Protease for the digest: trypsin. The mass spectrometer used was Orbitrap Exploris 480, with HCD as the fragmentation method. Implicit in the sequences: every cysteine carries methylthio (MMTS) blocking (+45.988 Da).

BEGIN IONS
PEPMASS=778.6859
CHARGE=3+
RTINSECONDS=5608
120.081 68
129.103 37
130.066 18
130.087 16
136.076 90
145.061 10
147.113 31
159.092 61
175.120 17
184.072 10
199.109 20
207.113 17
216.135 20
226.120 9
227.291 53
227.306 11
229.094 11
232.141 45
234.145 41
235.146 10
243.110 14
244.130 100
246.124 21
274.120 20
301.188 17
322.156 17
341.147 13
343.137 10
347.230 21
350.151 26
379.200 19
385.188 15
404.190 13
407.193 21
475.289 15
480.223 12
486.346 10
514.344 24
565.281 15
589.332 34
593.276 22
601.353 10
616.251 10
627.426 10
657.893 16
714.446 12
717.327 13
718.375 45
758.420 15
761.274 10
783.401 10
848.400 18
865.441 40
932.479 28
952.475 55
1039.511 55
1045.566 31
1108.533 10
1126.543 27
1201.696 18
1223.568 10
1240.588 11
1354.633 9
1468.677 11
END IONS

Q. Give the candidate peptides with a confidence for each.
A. {"SGVYWSWNNNSSSFENQLSK": "99%"}

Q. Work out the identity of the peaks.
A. imm(F) 120.08, y1-18 129.10, y1-17 130.09, imm(Y) 136.08, b2 145.06, y1 147.11, imm(W) 159.09, a3 216.14, b3-18 226.12, int(NN) 229.09, y2 234.15, int(NQ) 243.11, b3 244.13, int(WS-28) 246.12, int(WS) 274.12, int(YW-28) 322.16, int(NNN) 343.14, y3 347.23, int(YW) 350.15, a4 379.20, b4 407.19, y4 475.29, a5 565.28, y5 589.33, b5 593.28, y6 718.38, y7 865.44, y8 952.48, y9 1039.51, y10-18 1108.53, y10 1126.54, y11-17 1223.57, y11 1240.59, y12 1354.63, y13 1468.68

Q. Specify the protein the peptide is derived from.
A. Protochlorophyllide reductase C, chloroplastic (PORC, O48741), residues 360 to 379 (shared; other genes: 1).